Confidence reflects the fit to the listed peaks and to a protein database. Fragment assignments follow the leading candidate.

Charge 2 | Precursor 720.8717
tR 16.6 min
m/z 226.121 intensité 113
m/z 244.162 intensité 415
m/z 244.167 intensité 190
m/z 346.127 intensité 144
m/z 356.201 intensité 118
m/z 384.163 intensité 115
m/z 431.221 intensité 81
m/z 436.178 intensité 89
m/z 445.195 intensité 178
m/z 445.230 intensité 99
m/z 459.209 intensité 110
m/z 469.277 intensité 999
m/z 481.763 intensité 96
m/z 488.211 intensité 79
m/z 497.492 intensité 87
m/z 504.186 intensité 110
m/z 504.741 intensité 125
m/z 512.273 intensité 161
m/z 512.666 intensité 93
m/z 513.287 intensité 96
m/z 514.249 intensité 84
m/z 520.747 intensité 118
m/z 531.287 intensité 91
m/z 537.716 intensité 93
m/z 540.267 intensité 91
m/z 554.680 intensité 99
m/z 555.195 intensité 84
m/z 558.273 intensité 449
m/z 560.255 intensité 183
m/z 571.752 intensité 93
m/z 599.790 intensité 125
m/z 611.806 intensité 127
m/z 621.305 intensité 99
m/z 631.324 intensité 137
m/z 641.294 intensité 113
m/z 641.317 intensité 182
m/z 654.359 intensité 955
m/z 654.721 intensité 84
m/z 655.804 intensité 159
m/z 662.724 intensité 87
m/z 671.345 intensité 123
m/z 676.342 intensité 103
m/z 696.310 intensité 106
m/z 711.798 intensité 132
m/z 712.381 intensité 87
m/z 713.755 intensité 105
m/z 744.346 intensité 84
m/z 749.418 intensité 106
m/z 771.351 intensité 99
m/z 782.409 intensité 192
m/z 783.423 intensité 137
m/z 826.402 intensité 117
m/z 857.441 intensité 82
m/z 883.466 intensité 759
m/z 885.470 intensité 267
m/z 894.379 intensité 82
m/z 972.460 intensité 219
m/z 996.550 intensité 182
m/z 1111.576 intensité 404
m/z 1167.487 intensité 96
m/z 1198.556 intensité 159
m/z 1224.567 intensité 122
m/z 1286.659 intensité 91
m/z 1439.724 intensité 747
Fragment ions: 244.17: y2 +PK | 469.28: y4 +PQ | 654.36: y6 +GQ | 782.41: y7 +Q | 883.47: y8 +T | 996.55: y9 +L | 1111.58: y10 +D | 671.35: y12++ +TE | 445.20: b4 | 558.27: b5 +L | 972.46: b9 | 611.81: y11-H2O++ | 540.27: b5-H2O | 641.32: b6-H2O | 826.40: b8-H2O | 226.12: QP internal | 346.13: TED internal | 459.21: TEDL internal
Shortlist:
  VTEDLTQGQPQPK 0.99
Modifications: none
Explained intensity: 48%
Cleavages seen: 8 of 12
From protein: Abasic site processing protein (BruAb1_0690, Q57E69)
Location: 229-241
Organism: Brucella abortus

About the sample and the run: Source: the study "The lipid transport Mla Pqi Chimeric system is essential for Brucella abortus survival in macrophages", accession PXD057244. Source organism: Brucella abortus. Experimental condition: material: cell lysate; extract: Strep-tag affinity pull-down of MpcA (MagStrep XT beads). Proteins were cut into peptides with trypsin. MS used: timsTOF Pro.